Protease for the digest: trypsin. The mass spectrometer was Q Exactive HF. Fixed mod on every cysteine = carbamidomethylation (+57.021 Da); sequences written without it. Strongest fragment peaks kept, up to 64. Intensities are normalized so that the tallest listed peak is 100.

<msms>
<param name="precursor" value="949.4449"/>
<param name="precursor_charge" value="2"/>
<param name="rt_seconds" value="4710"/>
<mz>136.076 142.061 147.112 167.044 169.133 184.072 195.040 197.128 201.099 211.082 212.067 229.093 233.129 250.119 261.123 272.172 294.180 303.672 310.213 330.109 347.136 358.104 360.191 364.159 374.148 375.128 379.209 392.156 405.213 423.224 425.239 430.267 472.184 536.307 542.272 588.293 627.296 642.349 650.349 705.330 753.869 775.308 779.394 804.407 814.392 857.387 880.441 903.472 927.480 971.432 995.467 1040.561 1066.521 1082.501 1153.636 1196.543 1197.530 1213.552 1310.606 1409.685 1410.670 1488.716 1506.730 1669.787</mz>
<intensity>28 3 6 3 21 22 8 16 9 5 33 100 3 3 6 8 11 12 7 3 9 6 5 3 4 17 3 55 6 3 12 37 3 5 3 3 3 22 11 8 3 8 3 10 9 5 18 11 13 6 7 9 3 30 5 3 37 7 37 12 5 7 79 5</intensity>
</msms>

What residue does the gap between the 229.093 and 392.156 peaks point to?
A residue mass of 163.063, that of tyrosine (Y), matches the observed gap of 163.063.

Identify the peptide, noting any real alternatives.
* NNYPVLDSDTENLEFK (99%)

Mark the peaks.
  136.08 imm(Y)
  147.11 y1
  169.13 internal PV-CO
  197.13 internal PV
  201.10 a2
  211.08 b2-H2O
  212.07 b2-NH3
  229.09 b2
  233.13 internal YP-CO
  261.12 internal YP
  294.18 y2
  310.21 internal PVL
  360.19 internal YPV
  364.16 a3
  374.15 b3-H2O
  375.13 b3-NH3
  392.16 b3
  405.21 y3-H2O
  423.22 y3
  425.24 internal PVLD
  472.18 b4-NH3
  536.31 y4
  627.30 internal PVLDSD
  650.35 y5
  753.87 y13++
  779.39 y6
  880.44 y7
  995.47 y8
  1082.50 y9
  1197.53 y10
  1310.61 y11
  1409.69 y12
  1488.72 y13-H2O
  1506.73 y13
  1669.79 y14

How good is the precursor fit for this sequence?
By calculation the m/z is 949.4443, which means an error of +0.6 ppm.